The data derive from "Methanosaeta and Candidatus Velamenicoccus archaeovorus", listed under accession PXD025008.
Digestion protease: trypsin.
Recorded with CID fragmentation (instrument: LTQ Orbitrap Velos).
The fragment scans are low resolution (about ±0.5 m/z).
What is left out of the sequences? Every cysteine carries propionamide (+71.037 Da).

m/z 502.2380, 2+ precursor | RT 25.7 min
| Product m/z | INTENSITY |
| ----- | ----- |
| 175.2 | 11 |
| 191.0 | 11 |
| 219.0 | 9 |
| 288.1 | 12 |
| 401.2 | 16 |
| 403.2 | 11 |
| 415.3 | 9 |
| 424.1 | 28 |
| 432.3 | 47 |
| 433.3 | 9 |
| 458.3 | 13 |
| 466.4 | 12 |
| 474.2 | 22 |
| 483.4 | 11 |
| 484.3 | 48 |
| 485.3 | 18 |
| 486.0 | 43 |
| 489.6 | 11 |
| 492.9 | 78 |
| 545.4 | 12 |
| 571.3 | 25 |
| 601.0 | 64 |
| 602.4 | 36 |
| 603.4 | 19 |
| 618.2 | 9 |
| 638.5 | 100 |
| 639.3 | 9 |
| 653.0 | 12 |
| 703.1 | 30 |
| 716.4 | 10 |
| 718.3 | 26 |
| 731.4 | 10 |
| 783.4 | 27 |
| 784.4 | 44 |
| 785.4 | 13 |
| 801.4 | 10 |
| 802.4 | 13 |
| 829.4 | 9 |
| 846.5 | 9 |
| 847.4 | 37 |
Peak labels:
175.2 → y1 +R
288.1 → y2 +I
403.2 → y3 +D
474.2 → y4 +A
718.3 → y6 +DE
847.4 → y7 +E
401.2 → b4
716.4 → b7 +EAD
829.4 → b8 +I
492.9 → prec-H2O++
Rank 1: GVEDEADIR (0.99)
Modifications: none; Molecular formula: C40H66N12O18; Theoretical neutral mass: 1002.4618 Da; Precursor mass error: -0.4 ppm; Share of listed intensity explained: 25%; Bond coverage: 7 of 8; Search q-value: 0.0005; Measured neutral mass: 1002.461 Da